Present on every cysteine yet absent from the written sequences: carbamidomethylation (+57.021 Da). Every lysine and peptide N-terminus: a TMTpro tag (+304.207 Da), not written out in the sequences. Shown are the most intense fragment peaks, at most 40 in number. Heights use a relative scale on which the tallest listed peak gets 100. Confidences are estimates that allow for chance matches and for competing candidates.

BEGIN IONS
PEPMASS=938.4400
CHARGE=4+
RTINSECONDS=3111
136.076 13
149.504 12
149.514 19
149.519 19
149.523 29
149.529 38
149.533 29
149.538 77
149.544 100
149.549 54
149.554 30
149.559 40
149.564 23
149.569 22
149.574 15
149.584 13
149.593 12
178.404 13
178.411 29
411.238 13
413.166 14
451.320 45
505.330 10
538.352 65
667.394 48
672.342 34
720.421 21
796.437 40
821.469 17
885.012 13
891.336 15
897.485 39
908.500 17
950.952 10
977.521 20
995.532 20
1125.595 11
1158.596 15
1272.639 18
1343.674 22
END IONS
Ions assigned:
451.320  y1
538.352  y2
667.394  y3
796.437  y4
897.485  y5
1125.595  y7
950.952  y14++
505.330  b2
720.421  b4
821.469  b5
908.500  b6
995.532  b7
1158.596  b8
1272.639  b9
1343.674  b10
977.521  b7-H2O
413.166  int PGEE
136.076  imm(Y)
Peptide candidates: {"SLSQTSSYNASM[+15.9949]ADSPGEESFEDLTEESK": 0.99}
PTMs: oxidation on M12
Chemical formula: C144[13C]14H246N34[15N]4O64S
Calculated mass: 3749.7235 Da
Neutral mass: 3749.731 Da
Residues the ladder does not order: S1-L2, S3-Q4, S11-S15, P16-E22, D23-L24

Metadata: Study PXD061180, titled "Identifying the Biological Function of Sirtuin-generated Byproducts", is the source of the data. The sample derives from Homo sapiens. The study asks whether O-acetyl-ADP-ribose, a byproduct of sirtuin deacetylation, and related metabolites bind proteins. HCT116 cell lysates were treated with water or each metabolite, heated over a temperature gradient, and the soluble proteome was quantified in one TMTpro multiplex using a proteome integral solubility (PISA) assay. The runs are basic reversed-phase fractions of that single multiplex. The sample: strain: HCT116; material: cell lysate; extract: soluble fraction after 48-58 °C heat gradient; multiplexed treatments: water control, O-acetyl-ADP-ribose, ADP-ribose, nicotinamide, NAD, AMP (1 mM each). Digestion enzyme: trypsin. MS instrument: Orbitrap Fusion Lumos | fragmentation: HCD.